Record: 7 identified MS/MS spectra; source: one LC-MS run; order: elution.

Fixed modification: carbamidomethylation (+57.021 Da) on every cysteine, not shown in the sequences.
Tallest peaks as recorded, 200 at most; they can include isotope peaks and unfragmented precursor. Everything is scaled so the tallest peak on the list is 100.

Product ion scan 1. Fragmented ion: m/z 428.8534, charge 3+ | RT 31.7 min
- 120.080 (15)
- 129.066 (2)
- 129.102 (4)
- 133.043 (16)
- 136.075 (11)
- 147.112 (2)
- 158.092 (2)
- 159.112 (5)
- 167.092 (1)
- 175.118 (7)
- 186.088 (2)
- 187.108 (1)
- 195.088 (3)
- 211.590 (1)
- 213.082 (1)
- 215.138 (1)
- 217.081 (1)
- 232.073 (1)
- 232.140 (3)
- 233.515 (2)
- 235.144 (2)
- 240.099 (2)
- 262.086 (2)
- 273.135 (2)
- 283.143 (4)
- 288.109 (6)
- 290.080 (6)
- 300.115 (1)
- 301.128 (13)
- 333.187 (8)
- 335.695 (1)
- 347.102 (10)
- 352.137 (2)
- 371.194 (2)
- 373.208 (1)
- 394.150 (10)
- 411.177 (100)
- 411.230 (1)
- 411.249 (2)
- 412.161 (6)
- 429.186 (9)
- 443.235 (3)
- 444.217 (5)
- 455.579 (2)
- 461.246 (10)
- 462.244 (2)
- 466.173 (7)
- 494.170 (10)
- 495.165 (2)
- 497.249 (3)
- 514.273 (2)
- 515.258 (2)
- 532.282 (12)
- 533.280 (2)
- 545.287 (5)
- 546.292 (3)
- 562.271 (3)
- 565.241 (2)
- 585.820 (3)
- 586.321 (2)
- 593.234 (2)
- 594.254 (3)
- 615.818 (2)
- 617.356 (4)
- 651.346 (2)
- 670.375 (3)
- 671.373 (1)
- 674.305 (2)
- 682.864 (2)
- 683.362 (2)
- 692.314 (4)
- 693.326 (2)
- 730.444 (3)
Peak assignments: 120.080 immonium F, 133.043 a(1)+, 158.092 y(1)-NH3+, 175.118 y(1)+, 232.140 y(2)+, 262.086 a(2)+, 290.080 b(2)+, 333.187 y(3)+, 347.102 b(3)+, 443.235 y(4)-H2O+, 444.217 y(4)-NH3+, 461.246 y(4)+, 462.244 y(4)+ 13C, 466.173 a(4)+, 494.170 b(4)+, 514.273 y(5)-H2O+, 515.258 y(5)-NH3+, 532.282 y(5)+, 533.280 y(5)+ 13C, 565.241 a(5)+, 593.234 b(5)+, 674.305 y(6)-H2O+, 692.314 y(6)+
Sequence: CEGFVCAQTGR, confident, 99%
Modifications: only the fixed ones
Chemical formula: C51H81N17O18S2

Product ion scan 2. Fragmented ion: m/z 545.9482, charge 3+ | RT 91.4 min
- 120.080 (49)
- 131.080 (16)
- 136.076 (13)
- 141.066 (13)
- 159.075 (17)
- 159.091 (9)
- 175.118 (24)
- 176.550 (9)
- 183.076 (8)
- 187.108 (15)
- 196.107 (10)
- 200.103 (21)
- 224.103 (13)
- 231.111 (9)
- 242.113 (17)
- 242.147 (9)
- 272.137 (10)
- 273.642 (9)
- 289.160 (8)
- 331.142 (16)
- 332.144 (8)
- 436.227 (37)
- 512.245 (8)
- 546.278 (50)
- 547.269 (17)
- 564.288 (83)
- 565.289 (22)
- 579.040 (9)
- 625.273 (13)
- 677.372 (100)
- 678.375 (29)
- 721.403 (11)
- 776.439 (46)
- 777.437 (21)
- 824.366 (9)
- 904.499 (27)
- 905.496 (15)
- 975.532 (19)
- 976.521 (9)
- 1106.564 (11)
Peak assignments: 120.080 immonium F, 131.080 a(2)+, 141.066 b(2)-H2O+, 159.075 b(2)+, 175.118 y(1)+, 200.103 int AQ, 242.113 b(3)-H2O+, 242.147 int LQ, 272.137 y(2)-NH3+, 289.160 y(2)+, 331.142 int AQM, 332.144 int AQM 13C, 436.227 y(3)+, 512.245 b(6)-H2O+, 546.278 y(4)-H2O+, 564.288 y(4)+, 565.289 y(4)+ 13C, 677.372 y(5)+, 678.375 y(5)+ 13C, 776.439 y(6)+, 777.437 y(6)+ 13C, 904.499 y(7)+, 905.496 y(7)+ 13C, 975.532 y(8)+, 1106.564 y(9)+
Sequence: GTTAAQMAQVLQFNR, confident, 99%
Modifications: none
Chemical formula: C69H114N22O22S

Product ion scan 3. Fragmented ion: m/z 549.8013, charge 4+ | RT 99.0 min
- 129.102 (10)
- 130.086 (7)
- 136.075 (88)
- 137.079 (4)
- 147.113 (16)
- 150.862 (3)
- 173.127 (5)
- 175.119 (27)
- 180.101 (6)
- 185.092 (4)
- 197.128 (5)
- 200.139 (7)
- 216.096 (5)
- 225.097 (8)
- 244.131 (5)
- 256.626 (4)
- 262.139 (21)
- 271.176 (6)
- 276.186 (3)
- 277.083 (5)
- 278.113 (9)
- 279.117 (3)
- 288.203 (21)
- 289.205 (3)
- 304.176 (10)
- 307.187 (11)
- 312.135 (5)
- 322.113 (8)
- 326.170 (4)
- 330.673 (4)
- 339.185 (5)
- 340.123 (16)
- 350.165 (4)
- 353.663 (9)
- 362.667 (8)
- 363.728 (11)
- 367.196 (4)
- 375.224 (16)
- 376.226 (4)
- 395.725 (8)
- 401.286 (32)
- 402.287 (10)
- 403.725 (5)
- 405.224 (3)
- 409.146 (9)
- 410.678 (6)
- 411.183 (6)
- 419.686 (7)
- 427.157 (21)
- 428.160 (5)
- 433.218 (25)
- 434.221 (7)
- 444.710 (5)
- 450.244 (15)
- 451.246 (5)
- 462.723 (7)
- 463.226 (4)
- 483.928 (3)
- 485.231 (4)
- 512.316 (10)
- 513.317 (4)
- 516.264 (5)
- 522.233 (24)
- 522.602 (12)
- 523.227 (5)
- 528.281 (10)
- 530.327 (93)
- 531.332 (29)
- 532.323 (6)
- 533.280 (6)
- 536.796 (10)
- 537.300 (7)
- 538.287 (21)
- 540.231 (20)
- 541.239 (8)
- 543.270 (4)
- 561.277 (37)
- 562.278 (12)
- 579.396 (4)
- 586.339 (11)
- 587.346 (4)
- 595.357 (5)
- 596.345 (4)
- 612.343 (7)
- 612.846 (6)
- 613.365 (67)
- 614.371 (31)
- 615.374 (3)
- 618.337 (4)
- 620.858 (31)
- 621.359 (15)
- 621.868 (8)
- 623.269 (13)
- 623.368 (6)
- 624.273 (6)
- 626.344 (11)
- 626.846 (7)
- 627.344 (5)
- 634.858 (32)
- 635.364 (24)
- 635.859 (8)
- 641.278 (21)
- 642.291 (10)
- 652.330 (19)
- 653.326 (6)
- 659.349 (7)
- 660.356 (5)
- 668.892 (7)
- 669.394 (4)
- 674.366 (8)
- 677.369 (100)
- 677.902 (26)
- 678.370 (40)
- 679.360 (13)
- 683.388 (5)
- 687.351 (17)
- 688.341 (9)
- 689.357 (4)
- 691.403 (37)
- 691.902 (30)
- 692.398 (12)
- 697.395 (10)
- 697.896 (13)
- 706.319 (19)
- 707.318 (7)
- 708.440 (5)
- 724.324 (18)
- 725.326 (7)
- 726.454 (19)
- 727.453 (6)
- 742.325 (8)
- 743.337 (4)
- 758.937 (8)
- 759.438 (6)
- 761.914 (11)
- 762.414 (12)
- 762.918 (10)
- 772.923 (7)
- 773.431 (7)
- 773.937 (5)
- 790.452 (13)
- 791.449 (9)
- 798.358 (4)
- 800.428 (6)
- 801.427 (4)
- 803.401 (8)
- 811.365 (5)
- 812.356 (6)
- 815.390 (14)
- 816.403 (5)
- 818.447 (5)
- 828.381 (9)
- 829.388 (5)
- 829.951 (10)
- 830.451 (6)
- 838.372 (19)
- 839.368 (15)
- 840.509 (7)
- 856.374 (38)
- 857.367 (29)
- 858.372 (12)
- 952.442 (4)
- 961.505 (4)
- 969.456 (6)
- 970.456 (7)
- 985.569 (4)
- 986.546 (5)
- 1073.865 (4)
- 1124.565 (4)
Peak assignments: 129.102 y(1)-H2O+, 130.086 y(1)-NH3+, 136.075 immonium Y, 137.079 immonium Y 13C, 147.113 y(1)+, 244.131 y(2)-H2O+, 262.139 y(2)+, 304.176 b(2)+, 375.224 y(3)+, 376.226 y(3)+ 13C, 405.224 a(3)+, 433.218 b(3)+, 434.221 b(3)+ 13C, 512.316 int LELR, 513.317 int LELR 13C, 528.281 b(8)-NH3++, 533.280 a(4)+, 536.796 b(8)++, 537.300 b(8)++ 13C, 538.287 y(4)+, 543.270 b(4)-H2O+, 561.277 b(4)+, 562.278 b(4)+ 13C, 626.344 b(10)-NH3++, 626.846 b(10)-NH3++ 13C, 627.344 b(10)-NH3++ 13C2, 634.858 b(10)++, 635.364 b(10)++ 13C, 652.330 y(5)+, 674.366 b(5)+, 691.403 b(11)++, 691.902 b(11)++ 13C, 692.398 b(11)++ 13C2, 697.395 y(11)++, 697.896 y(11)++ 13C, 761.914 y(12)++, 762.414 y(12)++ 13C, 762.918 y(12)++ 13C2, 772.923 b(12)++, 773.431 b(12)++ 13C, 773.937 b(12)++ 13C2, 798.358 y(6)-NH3+, 803.401 b(6)+, 815.390 y(6)+, 829.951 b(13)++, 830.451 b(13)++ 13C
Sequence: RFEQLELRPVLYNYLDK, confident, 99%
Modifications: none
Chemical formula: C102H158N26O28
Likely also present: DSHSLTTNIM[Oxidation]EILR (3+), giving 175.119 y(1)+, 288.203 y(2)+, 340.123 b(3)+, 401.286 y(3)+, 427.157 b(4)+, 530.327 y(4)+, 790.452 y(6)+, 856.374 b(8)+, 969.456 b(9)+

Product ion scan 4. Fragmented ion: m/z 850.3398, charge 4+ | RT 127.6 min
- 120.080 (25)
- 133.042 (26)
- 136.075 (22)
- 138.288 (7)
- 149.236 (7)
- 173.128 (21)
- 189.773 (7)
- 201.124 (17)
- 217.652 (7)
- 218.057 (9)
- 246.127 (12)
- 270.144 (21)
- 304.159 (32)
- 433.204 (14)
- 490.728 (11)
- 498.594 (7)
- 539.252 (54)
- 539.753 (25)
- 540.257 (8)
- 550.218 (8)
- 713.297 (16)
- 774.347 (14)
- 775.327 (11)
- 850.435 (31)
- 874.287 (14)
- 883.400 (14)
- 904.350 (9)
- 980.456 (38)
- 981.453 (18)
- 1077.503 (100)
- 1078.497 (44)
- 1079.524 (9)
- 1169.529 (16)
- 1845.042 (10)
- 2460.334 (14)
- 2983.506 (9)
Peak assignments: 120.080 immonium F, 133.042 immonium C(cam), 136.075 immonium Y, 173.128 a(2)+, 201.124 b(2)+, 218.057 int GC, 270.144 b(3)-H2O+, 304.159 y(2)+, 433.204 b(4)-H2O+, 490.728 y(8)++, 539.252 y(9)++, 539.753 y(9)++ 13C, 540.257 y(9)++ 13C2, 550.218 y(4)+, 713.297 y(5)+, 883.400 y(7)+, 980.456 y(8)+, 981.453 y(8)+ 13C, 1077.503 y(9)+, 1078.497 y(9)+ 13C
Sequence: SLSYPDEECNEACLEGCFCPPGLYMDER, fairly confident, 90%
Modifications: only the fixed ones
Chemical formula: C141H208N36O52S5

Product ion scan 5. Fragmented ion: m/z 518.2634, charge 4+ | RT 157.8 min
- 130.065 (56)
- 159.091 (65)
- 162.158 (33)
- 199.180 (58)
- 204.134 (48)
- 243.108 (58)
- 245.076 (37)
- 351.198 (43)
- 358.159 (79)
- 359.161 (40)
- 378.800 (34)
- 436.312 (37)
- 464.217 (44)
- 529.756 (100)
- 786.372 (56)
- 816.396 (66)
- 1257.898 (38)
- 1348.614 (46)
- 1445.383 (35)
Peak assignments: 159.091 immonium W, 204.134 y(2)+, 243.108 int NQ, 245.076 b(2)+, 351.198 y(3)+, 358.159 b(3)+, 359.161 b(3)+ 13C, 464.217 y(8)-NH3++, 529.756 y(9)++, 786.372 b(6)+, 816.396 y(7)+
Sequence: EDLIWELLNQAQEHFGK, fairly confident, 90%
Modifications: none
Chemical formula: C94H140N24O29

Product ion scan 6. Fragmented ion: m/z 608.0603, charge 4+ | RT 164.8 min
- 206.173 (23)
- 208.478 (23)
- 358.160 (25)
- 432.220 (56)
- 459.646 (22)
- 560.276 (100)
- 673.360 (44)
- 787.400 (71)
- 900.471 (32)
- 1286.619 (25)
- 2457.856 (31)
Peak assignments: 358.160 int EID, 432.220 y(3)+, 560.276 y(4)+, 673.360 y(5)+, 787.400 b(7)+, 900.471 b(8)+, 1286.619 b(11)+
Sequence: VPYVAQEIQEEIDELLQEQR, fairly confident, 90%
Modifications: none
Chemical formula: C106H169N27O38

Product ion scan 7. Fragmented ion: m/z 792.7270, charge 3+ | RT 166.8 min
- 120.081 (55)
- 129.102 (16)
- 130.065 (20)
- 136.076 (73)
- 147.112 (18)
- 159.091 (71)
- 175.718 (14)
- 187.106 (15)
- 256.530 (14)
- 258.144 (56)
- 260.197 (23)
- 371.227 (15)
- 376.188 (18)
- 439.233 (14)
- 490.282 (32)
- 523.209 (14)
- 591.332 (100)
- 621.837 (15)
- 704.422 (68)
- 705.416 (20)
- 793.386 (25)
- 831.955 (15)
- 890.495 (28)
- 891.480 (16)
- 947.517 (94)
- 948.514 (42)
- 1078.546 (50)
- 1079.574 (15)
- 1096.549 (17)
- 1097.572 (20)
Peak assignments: 120.081 immonium F, 129.102 y(1)-H2O+, 136.076 immonium Y, 147.112 y(1)+, 159.091 immonium W, 187.106 int VS, 258.144 b(3)+, 260.197 y(2)+, 371.227 b(4)+, 490.282 y(4)+, 591.332 y(5)+, 704.422 y(6)+, 890.495 y(7)+, 947.517 y(8)+, 948.514 y(8)+ 13C, 1078.546 y(9)+
Sequence: SGLLGYVSGFGMEMGWLTTELK, fairly confident, 90%
Modifications: none
Chemical formula: C108H166N24O32S2

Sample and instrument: Origin (species): Homo sapiens. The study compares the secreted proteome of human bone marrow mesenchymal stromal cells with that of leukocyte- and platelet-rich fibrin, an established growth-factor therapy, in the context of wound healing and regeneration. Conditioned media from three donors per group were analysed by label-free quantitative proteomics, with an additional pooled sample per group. Experimental condition: material: L-PRF conditioned medium; extract: conditioned medium, 3 kDa ultrafiltration. The proteins had been digested by trypsin. Fragment spectra were generated by HCD and measured on LTQ Orbitrap Elite.